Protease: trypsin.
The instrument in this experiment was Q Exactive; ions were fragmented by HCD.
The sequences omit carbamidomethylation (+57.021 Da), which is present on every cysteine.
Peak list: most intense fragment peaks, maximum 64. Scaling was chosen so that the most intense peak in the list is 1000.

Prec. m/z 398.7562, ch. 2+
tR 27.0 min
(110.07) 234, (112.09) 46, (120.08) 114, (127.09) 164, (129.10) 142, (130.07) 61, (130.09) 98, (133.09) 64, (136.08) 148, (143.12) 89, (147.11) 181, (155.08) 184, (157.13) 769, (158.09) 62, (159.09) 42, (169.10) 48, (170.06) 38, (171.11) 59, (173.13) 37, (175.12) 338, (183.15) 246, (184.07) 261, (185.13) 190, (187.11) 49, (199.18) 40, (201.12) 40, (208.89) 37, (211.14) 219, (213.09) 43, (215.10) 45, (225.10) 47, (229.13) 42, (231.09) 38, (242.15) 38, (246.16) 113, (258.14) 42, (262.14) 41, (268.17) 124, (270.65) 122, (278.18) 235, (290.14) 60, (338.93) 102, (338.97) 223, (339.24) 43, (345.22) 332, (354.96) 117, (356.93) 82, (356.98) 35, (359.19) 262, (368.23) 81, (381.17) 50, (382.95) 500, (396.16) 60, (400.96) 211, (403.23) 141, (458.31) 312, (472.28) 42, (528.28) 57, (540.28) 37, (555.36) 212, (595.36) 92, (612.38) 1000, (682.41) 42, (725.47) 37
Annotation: 175.12 [y1 +R], 246.16 [y2 +A], 345.22 [y3 +V], 458.31 [y4 +L], 555.36 [y5 +P], 278.18 [y5 2+], 612.38 [y6 +G], 725.47 [y7 +L], 185.13 [b2 +AL], 242.15 [b3 +G], 158.09 [y1-NH3], 229.13 [y2-NH3], 595.36 [y6-NH3], 157.13 [a2], 127.09 [GP-CO internal], 143.12 [LG-CO internal], 155.08 [GP internal], 171.11 [LG internal], 183.15 [PL-CO internal], 211.14 [PL internal], 268.17 [LGP internal], 112.09 [Imm-R-NH3]
Peptide: ALGPLVAR
Confidence: 98%
Not ruled out: none
Monoisotopic mass: 795.4967 Da
Mass error: +1.5 ppm
Intensity explained: 54%
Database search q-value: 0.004
Precursor neutral mass: 795.498 Da